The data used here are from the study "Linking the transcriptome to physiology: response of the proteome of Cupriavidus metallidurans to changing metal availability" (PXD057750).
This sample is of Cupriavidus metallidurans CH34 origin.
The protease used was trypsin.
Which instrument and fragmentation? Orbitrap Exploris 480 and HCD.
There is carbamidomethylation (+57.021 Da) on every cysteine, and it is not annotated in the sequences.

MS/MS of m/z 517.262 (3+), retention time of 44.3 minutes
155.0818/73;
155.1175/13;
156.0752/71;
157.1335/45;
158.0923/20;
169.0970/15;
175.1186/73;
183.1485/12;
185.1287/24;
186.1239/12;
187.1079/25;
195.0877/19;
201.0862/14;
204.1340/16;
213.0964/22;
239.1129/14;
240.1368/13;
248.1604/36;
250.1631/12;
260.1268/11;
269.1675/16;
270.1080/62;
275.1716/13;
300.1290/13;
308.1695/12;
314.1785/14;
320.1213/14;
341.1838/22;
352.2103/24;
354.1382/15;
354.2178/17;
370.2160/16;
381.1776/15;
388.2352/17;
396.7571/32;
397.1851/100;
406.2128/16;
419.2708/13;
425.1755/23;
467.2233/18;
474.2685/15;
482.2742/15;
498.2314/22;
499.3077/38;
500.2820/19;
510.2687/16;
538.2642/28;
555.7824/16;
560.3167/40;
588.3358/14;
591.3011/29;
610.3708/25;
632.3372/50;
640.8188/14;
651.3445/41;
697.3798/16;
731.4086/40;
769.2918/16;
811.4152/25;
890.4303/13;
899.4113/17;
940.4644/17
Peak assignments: 175.1186 = y1 | 155.0818 = b2 | 270.1080 = b3 | 560.3167 = y5 | 591.3011 = y11++ | 811.4152 = y7 | 158.0923 = y1-NH3 | 940.4644 = y8 | 555.7824 = y10++ | 697.3798 = y6 | 406.2128 = y7++
Putative peptide: GPDVAGLENHGQLSR (near certain, 99%)
PTMs: none
Elemental formula: C64H104N22O23
Theoretical neutral mass: 1548.7645 Da
Intensity explained: 25%
Protein: DNA polymerase I (polA, Q1LK25)
Order not fixed by the main ion series: G1-P2, G6-L7, G11-S14